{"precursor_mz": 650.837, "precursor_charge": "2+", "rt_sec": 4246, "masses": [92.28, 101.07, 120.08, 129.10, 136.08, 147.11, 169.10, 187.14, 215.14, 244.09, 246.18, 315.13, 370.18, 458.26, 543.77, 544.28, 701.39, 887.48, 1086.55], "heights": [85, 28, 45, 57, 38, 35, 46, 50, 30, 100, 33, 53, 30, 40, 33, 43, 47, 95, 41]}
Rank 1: AGDAVSVTAAPDVK (good, 90%)
Modifications: none; Matched intensity: 58%; Bonds covered: 7 of 13; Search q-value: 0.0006; Protein: Cell division cycle protein 48 (cdc48-2, B8C2N8); Residues: 186-199; Measured neutral mass: 1299.659 Da
Identified fragments: b3 244.09, y9 887.48, y1-H2O 129.10, b4 315.13, y7 701.39, internal AP 169.10, y4 458.26, y1 147.11, y2 246.18, a2 101.07

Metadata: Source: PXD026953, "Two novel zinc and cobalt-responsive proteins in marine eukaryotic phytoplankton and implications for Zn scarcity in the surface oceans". Sample conditions: organism: Thalassiosira pseudonana; strain: CCMP1335; material: whole cells; treatment: zinc added (no cobalt); time: log phase; medium: EDTA-buffered trace metal seawater medium. Peptides were generated by digestion with trypsin. Measured on Q Exactive.